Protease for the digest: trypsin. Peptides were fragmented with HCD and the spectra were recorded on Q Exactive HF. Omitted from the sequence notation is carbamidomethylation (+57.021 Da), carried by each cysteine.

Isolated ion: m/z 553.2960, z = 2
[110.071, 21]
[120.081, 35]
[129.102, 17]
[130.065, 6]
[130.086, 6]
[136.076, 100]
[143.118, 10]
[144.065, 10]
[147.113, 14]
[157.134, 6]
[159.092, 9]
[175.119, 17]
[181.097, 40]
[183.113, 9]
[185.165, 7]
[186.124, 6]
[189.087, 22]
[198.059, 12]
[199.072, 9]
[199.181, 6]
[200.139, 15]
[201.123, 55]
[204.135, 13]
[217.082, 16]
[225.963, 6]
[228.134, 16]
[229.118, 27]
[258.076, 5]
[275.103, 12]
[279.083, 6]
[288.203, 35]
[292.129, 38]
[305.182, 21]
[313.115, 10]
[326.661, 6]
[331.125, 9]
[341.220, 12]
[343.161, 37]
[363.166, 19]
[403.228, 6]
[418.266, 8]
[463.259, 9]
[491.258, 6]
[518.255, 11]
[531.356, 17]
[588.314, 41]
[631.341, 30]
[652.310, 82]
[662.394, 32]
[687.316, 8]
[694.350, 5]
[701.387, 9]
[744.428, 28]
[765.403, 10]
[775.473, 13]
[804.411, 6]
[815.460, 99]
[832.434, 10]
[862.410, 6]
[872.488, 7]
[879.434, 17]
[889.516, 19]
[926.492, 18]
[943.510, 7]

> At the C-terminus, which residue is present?
K (lysine).

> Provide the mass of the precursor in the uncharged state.
Multiplying (m/z − 1.00728) by 2 gives a neutral mass of 1104.577 Da.

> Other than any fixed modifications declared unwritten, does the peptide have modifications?
No, nothing to report.

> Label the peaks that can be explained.
147.113 y1 | 204.135 y2 | 305.182 y3 | 418.266 y4 | 531.356 y5 | 662.394 y6 | 775.473 y7 | 889.516 y8 | 217.082 b2 | 331.125 b3 | 129.102 y1-H2O | 130.086 y1-NH3 | 186.124 y2-H2O | 872.488 y8-NH3 | 199.072 b2-H2O | 313.115 b3-H2O | 189.087 a2

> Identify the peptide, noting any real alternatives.
DTNLMLLTGK, 90%
Likely also present: YQAILDDLR, 2+, precursor 553.80. Ions: 175.119 y1 | 288.203 y2 | 292.129 b2 | 363.166 b3 | 403.228 y3 | 518.255 y4 | 631.341 y5 | 744.428 y6 | 815.460 y7